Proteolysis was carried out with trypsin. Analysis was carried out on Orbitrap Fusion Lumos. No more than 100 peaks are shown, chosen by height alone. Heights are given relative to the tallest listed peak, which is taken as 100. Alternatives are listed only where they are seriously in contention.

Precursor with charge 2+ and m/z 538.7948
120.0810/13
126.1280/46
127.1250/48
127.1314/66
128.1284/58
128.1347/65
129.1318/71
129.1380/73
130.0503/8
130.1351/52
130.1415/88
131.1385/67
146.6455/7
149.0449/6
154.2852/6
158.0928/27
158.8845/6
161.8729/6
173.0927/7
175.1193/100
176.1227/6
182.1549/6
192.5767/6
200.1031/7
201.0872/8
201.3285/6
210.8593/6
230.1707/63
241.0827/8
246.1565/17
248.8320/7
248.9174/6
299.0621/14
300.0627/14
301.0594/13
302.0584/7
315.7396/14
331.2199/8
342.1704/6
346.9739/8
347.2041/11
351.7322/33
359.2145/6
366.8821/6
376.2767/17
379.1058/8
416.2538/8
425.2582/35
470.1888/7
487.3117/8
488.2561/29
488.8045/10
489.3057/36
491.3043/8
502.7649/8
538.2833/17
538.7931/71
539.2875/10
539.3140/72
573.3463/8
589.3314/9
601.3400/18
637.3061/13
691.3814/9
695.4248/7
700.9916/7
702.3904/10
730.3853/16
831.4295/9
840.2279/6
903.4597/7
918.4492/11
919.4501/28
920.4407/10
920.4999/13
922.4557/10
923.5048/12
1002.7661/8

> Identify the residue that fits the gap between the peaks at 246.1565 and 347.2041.
Observed 101.0476, residue mass 101.0477, matched to threonine (T).

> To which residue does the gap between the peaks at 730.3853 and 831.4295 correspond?
A difference of 101.0442 is observed; it matches threonine (T), residue mass 101.0477.

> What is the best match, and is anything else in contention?
1. (tmt)-EEIETAR (0.99)

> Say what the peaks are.
175.1193 y(1)
246.1565 y(2)
347.2041 y(3)
589.3314 y(5)
359.2145 b(1)
488.2561 b(2)
601.3400 b(3)
730.3853 b(4)
831.4295 b(5)
158.0928 y(1)-NH3
331.2199 a(1)
573.3463 a(3)
702.3904 a(4)
538.7931 parent++
230.1707 intact tag
126.1280 reporter ion
127.1250 reporter ion
127.1314 reporter ion
128.1284 reporter ion
128.1347 reporter ion
129.1318 reporter ion
129.1380 reporter ion
130.1351 reporter ion
130.1415 reporter ion
131.1385 reporter ion
176.1227 y(1) isotope

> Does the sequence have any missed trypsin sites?
None were missed.

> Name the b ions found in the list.
b1, b2, b3, b4 and b5.

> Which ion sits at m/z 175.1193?
The ion y(1) accounts for m/z 175.1193: the last residue (R), charge 1+.